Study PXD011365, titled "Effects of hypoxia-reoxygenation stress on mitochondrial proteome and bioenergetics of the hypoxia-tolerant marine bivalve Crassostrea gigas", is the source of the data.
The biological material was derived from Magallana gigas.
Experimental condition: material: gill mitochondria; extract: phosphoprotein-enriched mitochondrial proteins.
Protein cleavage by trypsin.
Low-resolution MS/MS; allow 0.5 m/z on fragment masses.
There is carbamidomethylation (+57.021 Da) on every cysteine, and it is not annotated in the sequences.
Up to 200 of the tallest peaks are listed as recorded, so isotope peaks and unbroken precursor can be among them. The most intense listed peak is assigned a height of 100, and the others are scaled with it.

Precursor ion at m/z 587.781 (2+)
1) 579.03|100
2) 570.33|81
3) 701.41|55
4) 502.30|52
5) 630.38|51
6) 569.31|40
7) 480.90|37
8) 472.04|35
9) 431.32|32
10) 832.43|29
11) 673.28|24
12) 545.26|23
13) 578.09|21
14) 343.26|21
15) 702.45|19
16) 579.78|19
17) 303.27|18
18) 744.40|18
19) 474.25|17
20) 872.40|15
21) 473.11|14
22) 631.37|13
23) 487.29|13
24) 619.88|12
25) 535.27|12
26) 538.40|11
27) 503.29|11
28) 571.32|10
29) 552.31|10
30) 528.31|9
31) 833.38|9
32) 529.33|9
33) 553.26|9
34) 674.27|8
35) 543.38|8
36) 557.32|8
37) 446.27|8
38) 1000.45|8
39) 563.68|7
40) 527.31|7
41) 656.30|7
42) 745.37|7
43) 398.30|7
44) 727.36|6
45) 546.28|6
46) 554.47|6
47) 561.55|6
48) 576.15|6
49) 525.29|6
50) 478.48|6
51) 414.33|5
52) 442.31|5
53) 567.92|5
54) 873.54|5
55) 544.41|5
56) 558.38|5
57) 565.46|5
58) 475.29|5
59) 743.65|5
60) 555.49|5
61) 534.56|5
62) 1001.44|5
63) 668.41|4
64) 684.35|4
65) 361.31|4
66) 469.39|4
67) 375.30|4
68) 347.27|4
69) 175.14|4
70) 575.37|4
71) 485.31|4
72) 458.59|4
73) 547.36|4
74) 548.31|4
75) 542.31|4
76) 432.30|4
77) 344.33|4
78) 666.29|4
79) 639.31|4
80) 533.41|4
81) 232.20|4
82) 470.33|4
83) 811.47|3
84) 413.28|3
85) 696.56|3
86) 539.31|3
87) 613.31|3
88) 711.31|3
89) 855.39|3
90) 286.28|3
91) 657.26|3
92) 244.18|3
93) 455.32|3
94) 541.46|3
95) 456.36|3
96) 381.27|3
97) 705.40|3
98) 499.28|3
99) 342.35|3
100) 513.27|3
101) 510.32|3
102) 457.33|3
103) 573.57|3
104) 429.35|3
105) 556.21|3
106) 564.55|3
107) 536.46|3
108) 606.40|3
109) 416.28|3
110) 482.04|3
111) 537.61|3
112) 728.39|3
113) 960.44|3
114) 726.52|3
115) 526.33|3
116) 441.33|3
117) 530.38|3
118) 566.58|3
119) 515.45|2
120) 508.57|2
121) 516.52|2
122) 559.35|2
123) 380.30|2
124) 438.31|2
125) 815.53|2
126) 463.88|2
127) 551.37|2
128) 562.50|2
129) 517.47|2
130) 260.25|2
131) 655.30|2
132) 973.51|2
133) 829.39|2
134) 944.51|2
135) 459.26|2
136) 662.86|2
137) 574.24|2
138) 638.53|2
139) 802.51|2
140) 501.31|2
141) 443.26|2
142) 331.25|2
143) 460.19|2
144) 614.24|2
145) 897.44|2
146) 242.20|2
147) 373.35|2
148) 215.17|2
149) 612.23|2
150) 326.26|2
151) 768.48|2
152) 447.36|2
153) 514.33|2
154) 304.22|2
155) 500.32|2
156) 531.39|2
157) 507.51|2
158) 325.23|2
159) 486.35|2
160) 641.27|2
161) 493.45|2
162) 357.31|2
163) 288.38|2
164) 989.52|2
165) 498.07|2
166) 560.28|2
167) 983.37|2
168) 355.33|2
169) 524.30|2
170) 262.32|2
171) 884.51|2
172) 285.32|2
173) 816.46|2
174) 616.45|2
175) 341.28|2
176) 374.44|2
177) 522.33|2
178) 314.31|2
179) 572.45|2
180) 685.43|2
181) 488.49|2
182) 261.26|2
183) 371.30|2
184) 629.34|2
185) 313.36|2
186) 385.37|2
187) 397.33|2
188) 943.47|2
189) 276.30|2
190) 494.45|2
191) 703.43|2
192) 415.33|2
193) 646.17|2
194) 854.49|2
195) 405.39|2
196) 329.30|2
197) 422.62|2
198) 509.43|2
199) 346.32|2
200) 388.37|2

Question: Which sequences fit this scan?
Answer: VDQMAQAQQR
Confidence: 0.90

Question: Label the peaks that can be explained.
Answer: p-H2O^2 579.03; y6 701.41; y4 502.30; y5 630.38; y8^2 480.90; y3 431.32; y7 832.43; b6 673.28; b5 545.26; b3 343.26; y6 isotope 702.45; y2 303.27; b7 744.40; b4 474.25; b8 872.40; y5 isotope 631.37; y9^2 538.40; y4 isotope 503.29; b5-NH3 528.31; y7 isotope 833.38; b6 isotope 674.27; a4 446.27; b9 1000.45; b5-H2O 527.31; b6-NH3 656.30; b7 isotope 745.37; b7-NH3 727.36; b5 isotope 546.28; b8 isotope 873.54; b4 isotope 475.29; b9 isotope 1001.44; y1 175.14; y4-NH3 485.31; y3 isotope 432.30; y3-H2O 413.28; b8-NH3 855.39; b6-NH3 isotope 657.26; b7-NH3 isotope 728.39; b6-H2O 655.30